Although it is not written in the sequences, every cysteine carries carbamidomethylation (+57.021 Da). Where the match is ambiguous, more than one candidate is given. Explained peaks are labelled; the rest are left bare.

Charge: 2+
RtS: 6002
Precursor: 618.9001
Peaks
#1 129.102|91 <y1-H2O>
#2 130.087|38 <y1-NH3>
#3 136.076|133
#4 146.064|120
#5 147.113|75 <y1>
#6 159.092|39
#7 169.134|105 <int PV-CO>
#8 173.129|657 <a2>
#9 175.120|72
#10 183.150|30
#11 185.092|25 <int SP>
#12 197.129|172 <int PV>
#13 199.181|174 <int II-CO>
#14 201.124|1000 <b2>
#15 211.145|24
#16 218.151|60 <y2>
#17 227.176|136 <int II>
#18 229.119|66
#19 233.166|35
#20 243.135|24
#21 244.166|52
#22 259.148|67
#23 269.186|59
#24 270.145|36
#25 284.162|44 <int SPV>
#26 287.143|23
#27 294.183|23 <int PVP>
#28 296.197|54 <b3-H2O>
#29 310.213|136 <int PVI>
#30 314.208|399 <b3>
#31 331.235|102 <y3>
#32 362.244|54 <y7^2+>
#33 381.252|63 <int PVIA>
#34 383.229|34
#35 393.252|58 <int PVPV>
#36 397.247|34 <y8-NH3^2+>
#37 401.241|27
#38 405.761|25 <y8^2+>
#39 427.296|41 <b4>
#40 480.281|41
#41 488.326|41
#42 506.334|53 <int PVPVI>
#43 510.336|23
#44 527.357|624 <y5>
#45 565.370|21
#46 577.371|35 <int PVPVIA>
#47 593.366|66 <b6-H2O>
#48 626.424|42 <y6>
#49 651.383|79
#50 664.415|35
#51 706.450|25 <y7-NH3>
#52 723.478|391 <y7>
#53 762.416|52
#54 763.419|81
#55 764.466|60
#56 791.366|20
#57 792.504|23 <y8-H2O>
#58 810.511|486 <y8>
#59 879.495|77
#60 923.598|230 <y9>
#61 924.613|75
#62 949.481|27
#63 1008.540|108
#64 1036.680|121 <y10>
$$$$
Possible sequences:
- SIILSPVPVIAK [99%]
Modified residues: none
Mass error: +0.3 ppm
Explained intensity: 78%
Bond coverage: 9 of 11
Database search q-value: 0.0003
Organism: Bombyx mori
Observed mass: 1235.786 Da
Further peaks fit a co-eluting peptide: DIEDLYTVIR [z=2] - y1 175.120, b2 229.119, y5 651.383, y6 764.466, y7 879.495, y8 1008.540

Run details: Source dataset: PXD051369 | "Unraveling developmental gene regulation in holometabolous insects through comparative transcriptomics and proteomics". The sample originates from Bombyx mori. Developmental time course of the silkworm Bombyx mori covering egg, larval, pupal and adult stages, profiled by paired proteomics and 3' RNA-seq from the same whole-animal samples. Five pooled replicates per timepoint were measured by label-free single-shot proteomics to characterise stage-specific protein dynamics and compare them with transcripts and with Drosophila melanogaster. Experimental condition: material: whole animal; time: pupa, day 3 post-pupation; stage: pupa. Digestion protease: trypsin. The fragmentation method was HCD, and the measurements were made on Orbitrap Exploris 480.